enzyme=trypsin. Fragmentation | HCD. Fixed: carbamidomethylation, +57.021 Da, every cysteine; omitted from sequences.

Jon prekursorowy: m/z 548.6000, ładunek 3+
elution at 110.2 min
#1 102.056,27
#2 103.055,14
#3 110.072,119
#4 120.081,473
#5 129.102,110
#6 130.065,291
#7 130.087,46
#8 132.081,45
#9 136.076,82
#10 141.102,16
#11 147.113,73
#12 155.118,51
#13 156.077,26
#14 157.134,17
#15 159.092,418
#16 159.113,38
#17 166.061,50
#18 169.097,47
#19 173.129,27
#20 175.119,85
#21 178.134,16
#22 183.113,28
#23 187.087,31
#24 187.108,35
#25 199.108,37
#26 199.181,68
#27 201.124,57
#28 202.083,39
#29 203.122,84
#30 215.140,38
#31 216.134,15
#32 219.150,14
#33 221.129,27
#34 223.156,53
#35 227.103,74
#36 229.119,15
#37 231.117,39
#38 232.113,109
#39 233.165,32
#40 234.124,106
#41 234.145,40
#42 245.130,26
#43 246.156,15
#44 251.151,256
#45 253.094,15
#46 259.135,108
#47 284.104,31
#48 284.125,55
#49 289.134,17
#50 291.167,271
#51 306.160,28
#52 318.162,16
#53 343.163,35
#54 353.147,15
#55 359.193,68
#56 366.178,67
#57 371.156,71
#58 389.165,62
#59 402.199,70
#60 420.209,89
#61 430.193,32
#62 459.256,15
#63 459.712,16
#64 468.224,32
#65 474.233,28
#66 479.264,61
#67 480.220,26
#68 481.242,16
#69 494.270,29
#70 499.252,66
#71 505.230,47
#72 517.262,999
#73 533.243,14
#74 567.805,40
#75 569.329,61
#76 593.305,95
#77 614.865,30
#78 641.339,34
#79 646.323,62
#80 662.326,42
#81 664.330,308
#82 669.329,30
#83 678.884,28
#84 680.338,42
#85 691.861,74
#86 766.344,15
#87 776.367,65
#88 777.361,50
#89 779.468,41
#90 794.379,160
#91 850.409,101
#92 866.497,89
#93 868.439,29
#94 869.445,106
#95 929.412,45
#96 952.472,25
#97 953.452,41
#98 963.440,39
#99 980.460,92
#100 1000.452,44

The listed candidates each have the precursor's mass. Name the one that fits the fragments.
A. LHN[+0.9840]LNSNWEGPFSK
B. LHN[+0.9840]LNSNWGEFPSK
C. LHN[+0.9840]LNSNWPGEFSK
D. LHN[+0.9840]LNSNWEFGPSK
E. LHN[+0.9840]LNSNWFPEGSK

LHN[+0.9840]LNSNWFPEGSK, choice E.

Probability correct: 99%
Peak labels:
| m/z | ion |
|---|---|
| 102.056 | imm E |
| 110.072 | imm H |
| 120.081 | imm F |
| 129.102 | y1-H2O |
| 130.087 | y1-NH3 |
| 147.113 | y1 |
| 159.092 | imm W |
| 199.108 | internal-PE-CO |
| 201.124 | internal-N[+0.9840]L-CO |
| 202.083 | internal-NS |
| 216.134 | y2-H2O |
| 223.156 | a2 |
| 227.103 | internal-PE |
| 229.119 | internal-N[+0.9840]L |
| 234.145 | y2 |
| 245.130 | internal-FP |
| 251.151 | b2 |
| 253.094 | internal-HN[+0.9840] |
| 259.135 | y5²⁺ |
| 284.125 | internal-PEG |
| 291.167 | y3 |
| 343.163 | internal-N[+0.9840]LN |
| 366.178 | b3 |
| 371.156 | internal-PEGS |
| 402.199 | y4-H2O |
| 420.209 | y4 |
| 430.193 | internal-N[+0.9840]LNS |
| 479.264 | b4 |
| 480.220 | internal-HN[+0.9840]LN |
| 499.252 | y5-H2O |
| 517.262 | y5 |
| 593.305 | b5 |
| 646.323 | y6-H2O |
| 662.326 | b6-H2O |
| 664.330 | y6 |
| 680.338 | b6 |
| 776.367 | b7-H2O |
| 777.361 | b7-NH3 |
| 794.379 | b7 |
| 850.409 | y7 |
| 963.440 | b8-NH3 |
| 980.460 | b8 |